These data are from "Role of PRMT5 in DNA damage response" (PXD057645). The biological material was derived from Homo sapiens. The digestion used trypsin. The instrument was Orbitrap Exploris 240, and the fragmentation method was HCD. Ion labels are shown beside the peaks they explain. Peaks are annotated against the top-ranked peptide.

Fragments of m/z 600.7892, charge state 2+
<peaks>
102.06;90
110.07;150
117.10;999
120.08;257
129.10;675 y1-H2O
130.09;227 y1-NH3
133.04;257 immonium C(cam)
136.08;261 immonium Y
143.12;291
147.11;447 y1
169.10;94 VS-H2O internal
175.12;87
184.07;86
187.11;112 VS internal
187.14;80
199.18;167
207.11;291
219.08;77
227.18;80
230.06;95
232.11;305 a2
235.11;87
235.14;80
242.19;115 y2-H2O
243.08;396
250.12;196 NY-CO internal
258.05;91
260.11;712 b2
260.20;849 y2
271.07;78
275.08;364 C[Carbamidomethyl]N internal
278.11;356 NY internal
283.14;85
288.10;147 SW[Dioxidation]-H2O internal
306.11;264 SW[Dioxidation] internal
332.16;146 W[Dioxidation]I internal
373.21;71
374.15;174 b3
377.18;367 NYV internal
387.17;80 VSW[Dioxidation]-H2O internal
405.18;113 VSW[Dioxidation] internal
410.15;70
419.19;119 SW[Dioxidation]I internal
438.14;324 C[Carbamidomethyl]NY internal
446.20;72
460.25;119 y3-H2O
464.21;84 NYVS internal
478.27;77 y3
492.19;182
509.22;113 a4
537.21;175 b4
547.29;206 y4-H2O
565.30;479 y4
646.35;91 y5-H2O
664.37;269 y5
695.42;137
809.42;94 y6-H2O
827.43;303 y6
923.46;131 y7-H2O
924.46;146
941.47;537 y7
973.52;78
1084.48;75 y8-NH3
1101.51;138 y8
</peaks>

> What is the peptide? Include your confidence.
VC[Carbamidomethyl]NYVSW[Dioxidation]IK, probability 0.90

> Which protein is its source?
Serine protease 1 (PRSS1, P00760, Bos taurus), residues 232 to 240.